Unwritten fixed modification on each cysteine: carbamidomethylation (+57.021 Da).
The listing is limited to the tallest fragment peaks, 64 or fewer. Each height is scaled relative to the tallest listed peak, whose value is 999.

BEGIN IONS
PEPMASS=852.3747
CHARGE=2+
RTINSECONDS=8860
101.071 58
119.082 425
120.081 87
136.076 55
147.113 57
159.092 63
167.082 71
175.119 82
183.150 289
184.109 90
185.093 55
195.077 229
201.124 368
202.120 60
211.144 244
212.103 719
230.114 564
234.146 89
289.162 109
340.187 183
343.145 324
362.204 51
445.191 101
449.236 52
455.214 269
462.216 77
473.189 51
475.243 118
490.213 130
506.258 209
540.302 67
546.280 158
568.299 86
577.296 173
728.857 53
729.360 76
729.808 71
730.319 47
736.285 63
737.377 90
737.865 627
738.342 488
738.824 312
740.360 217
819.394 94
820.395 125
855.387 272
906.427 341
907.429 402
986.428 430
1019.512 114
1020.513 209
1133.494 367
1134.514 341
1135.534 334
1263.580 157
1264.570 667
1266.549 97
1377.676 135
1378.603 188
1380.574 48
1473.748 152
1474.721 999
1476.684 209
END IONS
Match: DIPNMFMDYAGSQSK (0.99)
Chemical formula: C73H110N18O25S2; Calculated monoisotopic mass: 1702.7331 Da; Error: +1.0 ppm; Matched intensity: 19%; Bond coverage: 10 of 14; Source protein: ER lipid raft associated 2 (ERLIN2, A0A8V0Z236); Order not fixed by the main ion series: D1-M5
Identified fragments:
101.071  imm. Q
120.081  imm. F
136.076  imm. Y
147.113  y1
201.124  a2
234.146  y2
362.204  y3
449.236  y4
506.258  y5
577.296  y6
729.808  y13-NH3²⁺
740.360  y7
855.387  y8
986.428  y9
1133.494  y10
Apparently also in the isolation window: TQPLEDISCIAWNR (2+, m/z 851.92): y1 175.119, b2 230.114, y2 289.162, y3 475.243, y4 546.280, y6 819.394, y7 906.427, y8 1019.512, y10 1263.580

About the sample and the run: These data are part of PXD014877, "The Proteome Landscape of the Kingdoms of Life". Sample details: organism: Gallus gallus; fraction: high-pH fraction 7. The enzyme used for digestion was trypsin. Fragmentation was carried out by HCD, with Q Exactive as the instrument.